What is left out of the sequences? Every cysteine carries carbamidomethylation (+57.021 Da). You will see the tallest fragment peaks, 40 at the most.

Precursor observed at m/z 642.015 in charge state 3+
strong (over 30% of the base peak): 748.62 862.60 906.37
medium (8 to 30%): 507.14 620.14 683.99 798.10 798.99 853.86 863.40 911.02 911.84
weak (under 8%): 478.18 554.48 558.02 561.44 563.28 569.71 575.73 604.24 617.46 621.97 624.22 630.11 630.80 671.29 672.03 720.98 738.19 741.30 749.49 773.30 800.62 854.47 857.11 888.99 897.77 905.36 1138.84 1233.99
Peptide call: LSEVEQLLYYLQNRR
Chance of being right: 99%
Other contenders: none close
Mods: none; Molecular formula: C86H138N24O26; Calculated mass: 1923.0214 Da; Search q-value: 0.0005; Protein match: Kinesin-associated protein 3 (Kifap3, P70188); Position in protein: 86-100; Neutral mass: 1923.023 Da; Stretches of unproven order: Q6-L7, Y9-R15
Explained peaks: y7++ 507.14 | y8++ 563.28 | y9++ or b10++ 620.14 | y10++ 683.99 | y11++ 748.62 | y12++ 798.10 | y13-H2O++ or y13-NH3++ 853.86 | y13++ 862.60 | y14++ 906.37

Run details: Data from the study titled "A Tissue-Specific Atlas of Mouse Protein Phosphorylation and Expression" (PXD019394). The sample comes from Mus musculus. Conditions of this sample: run type: fraction series; material: testis; extract: phosphopeptides, SCX-IMAC enrichment; fraction: 11. Proteolysis was carried out with trypsin. The peptide ions were fragmented by CID; the mass spectrometer was LTQ Orbitrap. Fragment masses are of low resolution, good to about 0.5 m/z.